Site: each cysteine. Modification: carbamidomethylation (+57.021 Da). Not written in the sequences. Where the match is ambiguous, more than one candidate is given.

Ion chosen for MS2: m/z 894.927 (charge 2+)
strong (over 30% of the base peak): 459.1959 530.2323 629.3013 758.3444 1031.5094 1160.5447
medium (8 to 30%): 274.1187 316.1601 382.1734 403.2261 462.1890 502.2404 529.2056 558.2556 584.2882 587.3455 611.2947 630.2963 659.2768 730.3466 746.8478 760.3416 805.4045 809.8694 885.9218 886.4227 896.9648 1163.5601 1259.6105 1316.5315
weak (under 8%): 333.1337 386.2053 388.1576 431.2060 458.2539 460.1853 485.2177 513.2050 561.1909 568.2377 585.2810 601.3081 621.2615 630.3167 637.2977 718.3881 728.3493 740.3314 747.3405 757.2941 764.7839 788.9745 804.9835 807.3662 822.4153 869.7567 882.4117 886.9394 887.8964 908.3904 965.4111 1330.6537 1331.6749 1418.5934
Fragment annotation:
y3-NH3 386.2053
y3 403.2261
a5 431.2060
b5 459.1959
a6 502.2404
b6 530.2323
y5 587.3455
a7 601.3081
b7-H2O 611.2947
b7 629.3013
y11^2 630.3167
y6 718.3881
a8 730.3466
b8-H2O 740.3314
b8 758.3444
y7 805.4045
y15^2 809.8694
precursor-H2O^2 885.9218
precursor-NH3^2 886.4227
y9 1031.5094
y10 1160.5447
y11 1259.6105
y12 1330.6537
Peptide call: AVGACAVEPESMAIIDR 99%
Mods: only the fixed ones
Molecular formula: C74H125N21O26S2
Bond coverage: 9 of 16
Order not shown by the fragments: A1-V2, G3-C5, P9-E10, A13-I14, I15-R17

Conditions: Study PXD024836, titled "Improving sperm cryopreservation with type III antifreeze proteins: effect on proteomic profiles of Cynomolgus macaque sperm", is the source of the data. Experimental condition: organism: Macaca fascicularis; material: sperm. Protein cleavage by trypsin. Source instrument: timsTOF Pro.